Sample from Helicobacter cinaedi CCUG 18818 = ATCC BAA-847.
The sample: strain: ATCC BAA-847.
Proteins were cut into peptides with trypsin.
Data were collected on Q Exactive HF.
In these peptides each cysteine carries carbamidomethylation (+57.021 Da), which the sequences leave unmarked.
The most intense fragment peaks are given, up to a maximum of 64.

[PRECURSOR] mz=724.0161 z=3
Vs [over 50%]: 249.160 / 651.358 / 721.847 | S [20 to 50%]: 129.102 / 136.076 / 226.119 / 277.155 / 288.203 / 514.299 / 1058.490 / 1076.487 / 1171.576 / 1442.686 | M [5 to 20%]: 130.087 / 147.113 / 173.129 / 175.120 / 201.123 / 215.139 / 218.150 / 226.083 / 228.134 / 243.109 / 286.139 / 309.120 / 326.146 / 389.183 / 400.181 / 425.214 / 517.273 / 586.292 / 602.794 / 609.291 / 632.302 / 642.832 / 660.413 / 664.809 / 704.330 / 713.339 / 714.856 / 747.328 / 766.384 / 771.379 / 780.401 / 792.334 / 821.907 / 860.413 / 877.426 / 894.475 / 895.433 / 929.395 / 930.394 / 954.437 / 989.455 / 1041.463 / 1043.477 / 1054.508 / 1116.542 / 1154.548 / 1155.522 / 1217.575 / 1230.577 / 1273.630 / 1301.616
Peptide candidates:
1. GDINQTVPQYCKDHPELR, 0.99
PTMs: only the fixed ones
Elemental formula: C92H144N28O31S
Theoretical neutral mass: 2169.0273 Da
Error: -0.4 ppm
Intensity explained: 49%
Bond coverage: 13 of 17
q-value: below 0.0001
Precursor neutral mass: 2169.026 Da
Residues whose order the peaks leave open: G1-I3, P8-Q9, P15-E16
Annotation: y1 (175.120) | y2 (288.203) | y4 (514.299) | y5 (651.358) | y6 (766.384) | y7 (894.475) | y8 (1054.508) | y9 (1217.575) | y9²⁺ (609.291) | y11 (1442.686) | y11²⁺ (721.847) | y12²⁺ (771.379) | y13²⁺ (821.907) | b3 (286.139) | b4 (400.181) | b10 (1116.542) | y10-NH3²⁺ (664.809) | y11-NH3²⁺ (713.339) | y14-NH3²⁺ (877.426) | b17-H2O²⁺ (989.455) | internal TV-CO (173.129) | internal TV (201.123) | internal PQ (226.119) | internal IN (228.134) | internal NQ (243.109) | internal PQY (389.183) | internal PQYCKD (792.334) | imm(Y) (136.076)
Apparently also in the isolation window: YIIYDRYENAK, charge 2, m/z 724.37; its peaks: y1 (147.113) | y2 (218.150) | b2 (277.155) | y6 (780.401) | y7 (895.433) | y8 (1058.490) | y9 (1171.576) | b9 (1230.577) | b10 (1301.616)